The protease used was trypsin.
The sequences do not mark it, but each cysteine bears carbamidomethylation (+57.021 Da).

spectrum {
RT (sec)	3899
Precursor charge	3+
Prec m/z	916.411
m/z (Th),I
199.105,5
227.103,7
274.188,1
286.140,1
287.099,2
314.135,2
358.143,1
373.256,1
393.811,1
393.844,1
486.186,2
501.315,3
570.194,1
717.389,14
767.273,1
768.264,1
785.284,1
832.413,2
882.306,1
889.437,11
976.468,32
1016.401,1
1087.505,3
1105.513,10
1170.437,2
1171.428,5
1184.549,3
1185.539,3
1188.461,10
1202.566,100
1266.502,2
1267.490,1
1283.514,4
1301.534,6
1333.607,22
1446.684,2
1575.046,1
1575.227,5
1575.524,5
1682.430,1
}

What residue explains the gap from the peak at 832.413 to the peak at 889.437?
Here the gap is 57.024, a match for glycine (G) with its residue mass of 57.021.

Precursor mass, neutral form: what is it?
First m/z − 1.00728, then × 3: 2746.211 Da.

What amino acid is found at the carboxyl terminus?
R, arginine.

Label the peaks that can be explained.
227.103	internal PE
274.188	y2+
286.140	internal DGL
287.099	b3+
314.135	internal PES
358.143	internal MPE
373.256	y3+
486.186	internal PESGD
501.315	y4+
570.194	b5-NH3+
717.389	y6+
785.284	b7-NH3+
832.413	y7+
889.437	y8+
976.468	y9+
1016.401	b9+
1087.505	y10-H2O+
1105.513	y10+
1170.437	b11-H2O+
1171.428	b11-NH3+
1184.549	y11-H2O+
1185.539	y11-NH3+
1188.461	b11+
1202.566	y11+
1301.534	b12+
1333.607	y12+
1446.684	y13+

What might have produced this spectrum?
DGNWNSQDVDGLIMPESGDSEQVVR
Estimated confidence: 99%

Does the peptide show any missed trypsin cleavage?
There are none.

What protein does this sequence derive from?
HABP4_PAI-RBP1 domain-containing protein (G4VL28), residues 207 to 231 (not unique: other genes encoding it, 1).